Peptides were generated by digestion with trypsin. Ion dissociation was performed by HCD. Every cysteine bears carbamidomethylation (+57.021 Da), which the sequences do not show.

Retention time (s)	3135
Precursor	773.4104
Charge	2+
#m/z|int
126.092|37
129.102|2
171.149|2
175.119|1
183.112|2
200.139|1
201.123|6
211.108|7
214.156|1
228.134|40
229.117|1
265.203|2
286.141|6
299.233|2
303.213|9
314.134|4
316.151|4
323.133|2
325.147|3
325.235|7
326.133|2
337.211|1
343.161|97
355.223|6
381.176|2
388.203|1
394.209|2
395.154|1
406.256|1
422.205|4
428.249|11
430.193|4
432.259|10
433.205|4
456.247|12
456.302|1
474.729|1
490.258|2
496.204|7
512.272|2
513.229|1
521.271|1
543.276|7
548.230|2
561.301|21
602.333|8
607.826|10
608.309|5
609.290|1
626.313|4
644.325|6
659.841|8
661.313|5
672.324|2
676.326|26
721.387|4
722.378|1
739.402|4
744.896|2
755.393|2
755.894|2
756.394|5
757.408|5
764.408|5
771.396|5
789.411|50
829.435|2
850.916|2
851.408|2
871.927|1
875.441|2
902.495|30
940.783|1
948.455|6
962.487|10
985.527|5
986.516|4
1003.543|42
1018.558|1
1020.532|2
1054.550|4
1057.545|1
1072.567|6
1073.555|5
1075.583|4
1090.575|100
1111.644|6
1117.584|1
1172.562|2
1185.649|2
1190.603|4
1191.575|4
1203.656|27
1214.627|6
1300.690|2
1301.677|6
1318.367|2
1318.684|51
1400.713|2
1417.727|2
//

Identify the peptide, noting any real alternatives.
[+42.0106]-GKDISTILDEERK (almost certain, 99%)

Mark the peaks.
{"y9": 1090.58, "b3": 343.16, "y11": 1318.68, "y6": 789.41, "y8": 1003.54, "b2": 228.13, "y7": 902.50, "y10": 1203.66, "y5": 676.33, "y4": 561.30, "b4": 456.25, "a4": 428.25, "y3": 432.26, "y2": 303.21, "y10(2+)": 602.33, "y11(2+)": 659.84, "b2-17": 211.11, "b5": 543.28, "b6": 644.33, "internal IS": 201.12, "y9-18": 1072.57, "y9-17": 1073.56, "b7": 757.41, "y6-18": 771.40, "precursor-18(2+)": 764.41, "b9": 985.53, "b7-18": 739.40, "internal DIS": 316.15, "y8-17": 986.52, "b6-18": 626.31, "y1-18": 129.10, "internal IS-18": 183.11, "b3-17": 326.13, "y10-18": 1185.65, "a2": 200.14, "internal DI": 229.12}

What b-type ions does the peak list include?
b2, b3, b4, b5, b6, b7 and b9.

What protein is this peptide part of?
Remodeling and spacing factor 1 (RSF1, Q96T23), residues 1060 to 1072.

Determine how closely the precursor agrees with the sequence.
The calculated m/z is 773.4096, so the error is +1.1 ppm.